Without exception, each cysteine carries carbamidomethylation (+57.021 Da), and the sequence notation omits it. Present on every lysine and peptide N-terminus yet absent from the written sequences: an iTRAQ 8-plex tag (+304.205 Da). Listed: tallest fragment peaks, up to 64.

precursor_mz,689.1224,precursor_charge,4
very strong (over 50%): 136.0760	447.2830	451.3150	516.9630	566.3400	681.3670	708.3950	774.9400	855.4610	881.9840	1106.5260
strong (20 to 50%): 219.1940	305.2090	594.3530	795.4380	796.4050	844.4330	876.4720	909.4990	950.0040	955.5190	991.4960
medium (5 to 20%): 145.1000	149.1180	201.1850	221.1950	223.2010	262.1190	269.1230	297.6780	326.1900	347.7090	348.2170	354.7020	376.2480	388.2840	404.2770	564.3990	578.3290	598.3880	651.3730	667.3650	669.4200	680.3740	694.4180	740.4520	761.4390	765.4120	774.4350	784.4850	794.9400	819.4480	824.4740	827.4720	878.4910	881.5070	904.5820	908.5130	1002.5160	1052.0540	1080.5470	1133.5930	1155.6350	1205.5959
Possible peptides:
1. AAFGGFFNKVDFYDDK | firm
Modifications: only the fixed ones
Chemical formula: C109[13C]21H189N28[15N]3O34
Calculated monoisotopic mass: 2752.4629 Da
Explained intensity: 65%
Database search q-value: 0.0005
Order taken from the database: none
Interpreted peaks: 451.3150 is y1 +K, 566.3400 is y2 +D, 681.3670 is y3 +D, 844.4330 is y4 +Y, 991.4960 is y5 +F, 1106.5260 is y6 +D, 1205.5959 is y7 +V, 819.4480 is y8 2+ +K, 876.4720 is y9 2+ +N, 950.0040 is y10 2+ +F, 1052.0540 is y12 2+ +GF, 1080.5470 is y13 2+ +G, 376.2480 is b1 +A, 447.2830 is b2 +A, 594.3530 is b3 +F, 651.3730 is b4 +G, 708.3950 is b5 +G, 855.4610 is b6 +F, 1002.5160 is b7 +F, 774.9400 is b9 2+ +NK, 824.4740 is b10 2+ +V, 881.9840 is b11 2+ +D, 955.5190 is b12 2+ +F, 827.4720 is a6, 262.1190 is int. FN, 694.4180 is int. FNK, 761.4390 is int. NKVD, 136.0760 is immonium Y, 305.2090 is whole tag

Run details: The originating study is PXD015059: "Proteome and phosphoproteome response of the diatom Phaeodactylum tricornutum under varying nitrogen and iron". Sample origin: Phaeodactylum tricornutum. The protein sample was treated with trypsin for digestion. The instrument used was LTQ Orbitrap Velos.